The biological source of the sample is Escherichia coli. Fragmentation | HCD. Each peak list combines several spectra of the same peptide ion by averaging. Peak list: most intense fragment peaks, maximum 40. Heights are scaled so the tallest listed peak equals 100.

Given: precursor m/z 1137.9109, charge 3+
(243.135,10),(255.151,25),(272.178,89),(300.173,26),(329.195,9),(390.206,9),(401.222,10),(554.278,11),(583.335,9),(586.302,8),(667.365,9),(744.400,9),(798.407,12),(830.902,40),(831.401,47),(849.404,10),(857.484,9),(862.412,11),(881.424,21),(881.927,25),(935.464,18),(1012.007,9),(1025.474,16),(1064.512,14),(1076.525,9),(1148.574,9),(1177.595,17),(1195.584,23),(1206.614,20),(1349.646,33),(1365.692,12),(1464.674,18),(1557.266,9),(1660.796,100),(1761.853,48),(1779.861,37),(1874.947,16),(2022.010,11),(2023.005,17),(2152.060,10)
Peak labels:
329.195: y3
586.302: y6
862.412: y8
1025.474: y9
1195.584: y11
1365.692: y13
1779.861: y17
744.400: b7
857.484: b8
1206.614: b11
1761.853: y17-H2O
881.424: y17-H2O++
881.927: y17-H2O++ 13C
Interpretation: YPLDAAILFSDILTVPDAMGLGLYFEAGEGPR [90%]
Mods: none
Chemical formula: C158H239N35O47S
Intensity explained: 29%
Bond coverage: 10 of 31
From protein: Uroporphyrinogen decarboxylase (hemE, P29680)
Location: 67-98
Protein's organism: Escherichia coli